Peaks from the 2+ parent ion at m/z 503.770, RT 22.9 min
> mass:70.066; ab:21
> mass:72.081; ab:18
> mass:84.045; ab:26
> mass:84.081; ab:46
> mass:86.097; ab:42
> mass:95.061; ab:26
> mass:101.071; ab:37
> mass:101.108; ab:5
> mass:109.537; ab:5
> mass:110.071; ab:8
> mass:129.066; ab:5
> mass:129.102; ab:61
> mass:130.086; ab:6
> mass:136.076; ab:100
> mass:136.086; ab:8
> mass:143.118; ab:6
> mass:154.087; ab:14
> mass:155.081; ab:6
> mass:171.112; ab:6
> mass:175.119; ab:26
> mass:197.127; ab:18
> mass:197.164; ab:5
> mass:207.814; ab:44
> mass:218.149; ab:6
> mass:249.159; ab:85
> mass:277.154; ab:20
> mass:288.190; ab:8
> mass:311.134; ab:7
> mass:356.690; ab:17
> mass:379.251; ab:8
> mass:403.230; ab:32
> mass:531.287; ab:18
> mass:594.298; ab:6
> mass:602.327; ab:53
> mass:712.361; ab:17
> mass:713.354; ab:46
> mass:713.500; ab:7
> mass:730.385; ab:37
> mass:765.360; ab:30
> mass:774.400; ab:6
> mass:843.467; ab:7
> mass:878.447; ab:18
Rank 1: YLQAQGQAK [99%]
PTMs: none
Calculated mass: 1005.5243 Da
Matched intensity: 65%
Bonds covered: 6 of 8
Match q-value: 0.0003
Organism: Amycolatopsis mediterranei
Peak assignments:
y2 218.149
y4 403.230
y5 531.287
y6 602.327
y7 730.385
y8 843.467
b2 277.154
y1-18 129.102
y1-17 130.086
y7-17 713.354
a2 249.159
Q-17 immonium 84.045
K-17 immonium 84.081
L/I immonium 86.097
Q immonium 101.071
K immonium 101.108
Y immonium 136.076

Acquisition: Species of origin: Amycolatopsis mediterranei S699. The sample: material: cells. Digestion: trypsin. Run on Q Exactive.